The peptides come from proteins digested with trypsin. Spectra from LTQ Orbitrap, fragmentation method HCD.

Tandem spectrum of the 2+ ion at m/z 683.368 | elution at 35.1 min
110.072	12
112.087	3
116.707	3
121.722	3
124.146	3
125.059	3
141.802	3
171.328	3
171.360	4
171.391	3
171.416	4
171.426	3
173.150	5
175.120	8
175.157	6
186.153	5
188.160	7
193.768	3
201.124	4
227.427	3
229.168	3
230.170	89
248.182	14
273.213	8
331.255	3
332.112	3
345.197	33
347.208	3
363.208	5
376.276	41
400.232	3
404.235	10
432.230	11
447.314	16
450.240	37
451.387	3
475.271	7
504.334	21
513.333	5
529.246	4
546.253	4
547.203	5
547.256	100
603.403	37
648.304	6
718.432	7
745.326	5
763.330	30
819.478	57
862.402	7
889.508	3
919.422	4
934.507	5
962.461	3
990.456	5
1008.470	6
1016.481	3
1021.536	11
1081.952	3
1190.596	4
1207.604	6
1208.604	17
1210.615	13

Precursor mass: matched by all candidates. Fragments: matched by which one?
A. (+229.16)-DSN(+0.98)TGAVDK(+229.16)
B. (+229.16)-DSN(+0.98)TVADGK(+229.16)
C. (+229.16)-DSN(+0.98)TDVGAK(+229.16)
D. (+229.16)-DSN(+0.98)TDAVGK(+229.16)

C, namely (+229.16)-DSN(+0.98)TDVGAK(+229.16).

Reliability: very high, 99%
Peak annotations: cleaved tag (230.170); int N(+0.98)TD (332.112); b(1) (345.197); y(1) (376.276); a(2) (404.235); b(2) (432.230); y(2) (447.314); y(3) (504.334); b(3)-H2O (529.246); b(3) (547.256); y(4) (603.403); b(4) (648.304); y(5) (718.432); b(5)-H2O (745.326); b(5) (763.330); y(6) (819.478); b(6) (862.402); b(7) (919.422); y(7) (934.507); a(8) (962.461); b(8) (990.456); y(8) (1021.536)